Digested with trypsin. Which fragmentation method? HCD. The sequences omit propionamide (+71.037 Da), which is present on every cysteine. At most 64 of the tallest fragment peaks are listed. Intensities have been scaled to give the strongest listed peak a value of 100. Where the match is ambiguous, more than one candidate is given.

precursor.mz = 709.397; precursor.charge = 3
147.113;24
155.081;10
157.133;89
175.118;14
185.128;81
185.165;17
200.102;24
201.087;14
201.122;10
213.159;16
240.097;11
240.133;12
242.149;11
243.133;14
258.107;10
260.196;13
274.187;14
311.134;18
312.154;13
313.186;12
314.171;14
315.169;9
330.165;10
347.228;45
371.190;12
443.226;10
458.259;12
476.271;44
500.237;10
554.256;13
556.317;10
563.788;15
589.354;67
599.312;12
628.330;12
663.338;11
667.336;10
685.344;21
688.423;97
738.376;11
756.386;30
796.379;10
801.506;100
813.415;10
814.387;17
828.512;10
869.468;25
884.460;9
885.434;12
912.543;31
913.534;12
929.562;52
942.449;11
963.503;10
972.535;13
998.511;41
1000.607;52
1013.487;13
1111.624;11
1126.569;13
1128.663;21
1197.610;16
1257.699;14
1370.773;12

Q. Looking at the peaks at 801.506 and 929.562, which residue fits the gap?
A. The gap is 128.056, which matches glutamine (Q), residue mass 128.059.

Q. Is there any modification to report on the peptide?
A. No, nothing to report.

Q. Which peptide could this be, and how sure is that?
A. LAEGEKQLEQAQLVIESIK (0.99)

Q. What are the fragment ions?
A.
801.506 y7
688.423 y6
157.133 a2
185.128 b2
589.354 y5
1000.607 y9
929.562 y8
347.228 y3
476.271 y4
998.511 b9
912.543 y8-NH3
756.386 b7
869.468 b8
147.113 y1
200.102 int(QA)
1128.663 y10
185.165 int(LV-CO)
1197.610 b11
213.159 int(LV)
563.788 b10^2
243.133 int(LE)
314.171 b3
1257.699 y11
201.087 int(AE)
260.196 y2
1126.569 b10
312.154 int(IES-H2O)
1370.773 y12
371.190 b4
458.259 y4-H2O
599.312 b11^2
628.330 b6
313.186 int(AQL)
240.097 int(EQ-H2O)
1111.624 y10-NH3
242.149 int(QL)
738.376 b7-H2O
663.338 b12^2
201.122 int(SI)
500.237 b5
258.107 int(EQ)
556.317 y10-NH3^2
330.165 int(IES)
443.226 int(GEKQ)

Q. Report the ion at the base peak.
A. m/z 801.506: y7, the last 7 residues (LVIESIK), charge 1+.